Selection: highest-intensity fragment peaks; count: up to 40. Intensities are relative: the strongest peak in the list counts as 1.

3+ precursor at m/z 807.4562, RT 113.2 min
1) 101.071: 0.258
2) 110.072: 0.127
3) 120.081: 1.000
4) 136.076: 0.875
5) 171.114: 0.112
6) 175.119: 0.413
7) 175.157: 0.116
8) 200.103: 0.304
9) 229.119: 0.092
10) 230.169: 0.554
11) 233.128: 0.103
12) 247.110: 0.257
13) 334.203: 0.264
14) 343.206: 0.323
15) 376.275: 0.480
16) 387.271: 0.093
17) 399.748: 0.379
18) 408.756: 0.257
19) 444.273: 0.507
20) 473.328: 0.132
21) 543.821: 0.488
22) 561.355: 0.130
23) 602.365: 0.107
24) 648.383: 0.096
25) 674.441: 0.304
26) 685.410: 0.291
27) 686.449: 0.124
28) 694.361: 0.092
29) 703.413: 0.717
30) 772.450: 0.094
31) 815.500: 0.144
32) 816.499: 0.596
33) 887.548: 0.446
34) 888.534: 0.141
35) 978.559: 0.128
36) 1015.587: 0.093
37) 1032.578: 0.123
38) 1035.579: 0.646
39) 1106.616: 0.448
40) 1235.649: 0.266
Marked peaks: 101.071 -> immonium Q, 136.076 -> immonium Y, 171.114 -> internal-GL, 175.119 -> y1, 200.103 -> internal-AQ, 229.119 -> internal-VE, 230.169 -> cleaved tag, 387.271 -> y3, 473.328 -> a3, 602.365 -> b4, 685.410 -> b5-18, 686.449 -> y6, 703.413 -> b5, 815.500 -> y7, 816.499 -> b6, 887.548 -> b7, 978.559 -> y8, 1015.587 -> b8, 1035.579 -> y9, 1106.616 -> y10, 1235.649 -> y11
Peptide: [+229.1629]-TGLTTLAQAVEAGYEVTVLVR (high)
Mods: a TMT 6/10/11-plex tag on the N-terminus | Elemental formula: C105[13C]4H183N26[15N]O34 | Calculated monoisotopic mass: 2419.3525 Da | Intensity explained: 56% | Backbone bonds with an ion: 13 of 20 | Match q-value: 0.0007 | Precursor neutral mass: 2419.347 Da | Stretches of unproven order: T1-T4, A9-V10, V16-V18, L19-V20

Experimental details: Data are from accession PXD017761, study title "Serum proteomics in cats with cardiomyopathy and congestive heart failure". The sample is from Felis catus. Serum proteins reduced (DTT), alkylated (IAA), acetone-precipitated, trypsin-digested, TMT sixplex labelled with pooled internal standard (126); nanoLC C18 120 min gradient on Q Exactive Plus, positive DDA Top8, HCD. Sample details: material: serum. Digestion protease: trypsin.